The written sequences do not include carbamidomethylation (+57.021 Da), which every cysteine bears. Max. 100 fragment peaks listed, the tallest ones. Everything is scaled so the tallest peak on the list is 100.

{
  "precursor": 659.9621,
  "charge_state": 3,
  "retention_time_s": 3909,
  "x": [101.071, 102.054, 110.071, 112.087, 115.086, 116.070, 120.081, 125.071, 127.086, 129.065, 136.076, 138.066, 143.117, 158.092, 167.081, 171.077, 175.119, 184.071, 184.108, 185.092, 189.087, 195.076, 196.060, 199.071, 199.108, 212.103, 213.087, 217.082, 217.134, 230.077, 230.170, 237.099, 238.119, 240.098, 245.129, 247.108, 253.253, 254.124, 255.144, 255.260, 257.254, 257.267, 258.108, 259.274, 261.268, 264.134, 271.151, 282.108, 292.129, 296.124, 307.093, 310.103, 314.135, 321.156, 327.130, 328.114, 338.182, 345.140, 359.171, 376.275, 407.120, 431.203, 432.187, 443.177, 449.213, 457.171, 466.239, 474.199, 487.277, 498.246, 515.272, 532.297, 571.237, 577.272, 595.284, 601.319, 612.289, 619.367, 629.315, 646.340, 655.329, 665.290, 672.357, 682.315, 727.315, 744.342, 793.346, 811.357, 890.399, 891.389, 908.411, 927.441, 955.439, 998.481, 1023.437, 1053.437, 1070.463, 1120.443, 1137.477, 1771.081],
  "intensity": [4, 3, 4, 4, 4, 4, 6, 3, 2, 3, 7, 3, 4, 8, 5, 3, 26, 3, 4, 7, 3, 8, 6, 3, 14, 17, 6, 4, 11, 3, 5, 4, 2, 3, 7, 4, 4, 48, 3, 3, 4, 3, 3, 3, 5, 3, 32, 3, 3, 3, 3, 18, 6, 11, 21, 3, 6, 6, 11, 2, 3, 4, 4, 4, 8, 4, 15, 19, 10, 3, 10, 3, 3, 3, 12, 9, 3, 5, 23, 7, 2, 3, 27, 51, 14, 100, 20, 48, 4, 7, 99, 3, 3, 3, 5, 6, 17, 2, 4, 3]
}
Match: NRPFNDPNDPESEQYR, probability 99%
Formula: C83H120N26O31 | Theoretical neutral mass: 1976.8613 Da | Intensity explained: 80% | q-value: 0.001 | Neutral mass: 1976.864 Da | Order taken from the database: N1-R2, P3-F4
Identified fragments: 744.34: b6+, 908.41: y7+, 682.32: y5+, 811.36: y6+, 254.12: b2-NH3+, 271.15: b2+, 175.12: y1+, 629.32: b5+, 327.13: internal-NDP, 793.35: y6-H2O+, 474.20: internal-PFND, 1070.46: b9+, 212.10: internal-PN, 466.24: y3+, 727.32: b6-NH3+, 595.28: y4+, 217.13: internal-PF-CO, 321.16: y2-NH3+, 359.17: internal-PFN, 515.27: b4+, 487.28: a4+, 601.32: a5+, 158.09: y1-NH3+, 449.21: y3-NH3+, 136.08: immonium Y, 245.13: internal-PF, 891.39: y7-NH3+, 185.09: internal-DP-CO, 338.18: y2+, 1053.44: b9-NH3+, 314.14: internal-PES, 345.14: internal-SEQ, 120.08: immonium F, 213.09: internal-DP, 1023.44: y8+, 217.08: internal-ES, 890.40: y7-H2O+, 101.07: immonium Q, 443.18: internal-PESE, 184.11: internal-PN-CO, 112.09: immonium R-NH3, 1137.48: y9+, 296.12: internal-PES-H2O, 230.08: internal-ND, 927.44: a8+, 955.44: b8+, 612.29: b5-NH3+, 665.29: y5-NH3+, 571.24: internal-PESEQ, 189.09: internal-ES-CO, 240.10: internal-EQ-H2O, 258.11: internal-EQ, 199.07: internal-ES-H2O, 577.27: y4-H2O+, 292.13: internal-QY, 102.05: immonium E, 264.13: internal-QY-CO, 498.25: b4-NH3+, 1120.44: y9-NH3+

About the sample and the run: The specimen is from Mytilus galloprovincialis. Mediterranean mussels were challenged with waterborne Vibrio splendidus for 24 hours and hemolymph proteomes were compared with unchallenged controls. Hemocytes and serum were analysed separately, each as a TMT 10-plex of 5 control and 5 infected pools, fractionated into 8 high-pH fractions. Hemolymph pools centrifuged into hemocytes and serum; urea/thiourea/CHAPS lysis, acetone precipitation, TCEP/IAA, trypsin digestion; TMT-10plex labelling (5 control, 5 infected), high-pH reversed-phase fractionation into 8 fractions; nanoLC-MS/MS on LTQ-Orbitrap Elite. Sample details: run type: fraction series; material: hemocytes; tmt mix: 5 control and 5 Vibrio splendidus infected pools; fraction: high pH fraction 1. Protease used: trypsin. Spectra from LTQ Orbitrap Elite.